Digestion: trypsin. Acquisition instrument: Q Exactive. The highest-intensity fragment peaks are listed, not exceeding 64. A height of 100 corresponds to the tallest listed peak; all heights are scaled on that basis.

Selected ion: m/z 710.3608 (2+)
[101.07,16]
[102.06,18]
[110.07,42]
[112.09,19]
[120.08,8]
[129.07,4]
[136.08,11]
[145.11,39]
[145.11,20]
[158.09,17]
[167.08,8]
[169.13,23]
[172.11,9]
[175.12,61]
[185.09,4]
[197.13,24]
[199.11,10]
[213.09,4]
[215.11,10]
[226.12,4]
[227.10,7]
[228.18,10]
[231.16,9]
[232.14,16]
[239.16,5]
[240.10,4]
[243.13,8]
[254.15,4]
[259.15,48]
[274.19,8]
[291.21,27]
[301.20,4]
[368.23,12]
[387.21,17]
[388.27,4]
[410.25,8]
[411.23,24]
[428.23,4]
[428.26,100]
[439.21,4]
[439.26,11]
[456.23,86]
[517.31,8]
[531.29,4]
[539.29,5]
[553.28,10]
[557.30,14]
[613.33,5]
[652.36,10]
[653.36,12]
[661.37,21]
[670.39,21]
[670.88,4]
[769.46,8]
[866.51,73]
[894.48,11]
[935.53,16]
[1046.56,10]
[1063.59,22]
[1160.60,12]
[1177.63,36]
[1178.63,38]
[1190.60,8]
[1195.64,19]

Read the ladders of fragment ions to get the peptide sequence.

For precursor m/z 710.3608 and charge 2+: neutral mass 1418.707 Da.

y fragments, read from the C-terminus, starting with one water and one proton (19.018):
y1 175.12: +156.10 = R
y2 232.14: +57.02 = G
y4 428.26: +196.12 = a gap that may be P + V (this step gives no order)
y5 557.30: +129.04 = E
y6 670.39: +113.09 = L/I
y7 769.46: +99.07 = V
y8 866.51: +97.05 = P
Between the last y ion and the whole peptide (MH+): 553.20 = an unassigned stretch

b-ion ladder, read starting at the N-terminus, from a single proton (1.007):
b1 259.15: +258.14 = N with the terminal +144.10
b2 387.21: +128.06 = Q

The complement of y 866.51 lies 167.00 from b 387.21: S(+79.97)

From these steps alone: (itraq4)-NQS(ph)PVLE<196.12>GR. L is written for L/I.

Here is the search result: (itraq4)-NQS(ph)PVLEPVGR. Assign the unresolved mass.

196.12 Da is PV, whose residues add up to 196.121.
Calculated mass 1418.704 Da; observed 1418.707 Da.

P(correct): 99%
Ion assignments: 428.26 y4, 456.23 b3-H3PO4, 866.51 y8, 175.12 y1, 259.15 b1, 145.11 tag ion, 411.23 y4-NH3, 197.13 internal PV, 169.13 internal PV-CO, 1063.59 y10-H3PO4, 670.39 y6, 661.37 precursor-H3PO4 2+, 112.09 R-NH3 immonium, 102.06 E immonium, 387.21 b2, 158.09 y1-NH3, 101.07 Q immonium, 935.53 y9-H3PO4, 232.14 y2, 557.30 y5, 653.36 y6-NH3, 894.48 b7-H3PO4, 439.26 internal PVLE, 215.11 y2-NH3, 199.11 internal EP-CO, 553.28 b4-H3PO4, 652.36 b5-H3PO4, 231.16 a1, 243.13 internal LE, 410.25 y4-H2O, 769.46 y7, 227.10 internal EP, 539.29 y5-H2O, 254.15 internal PVG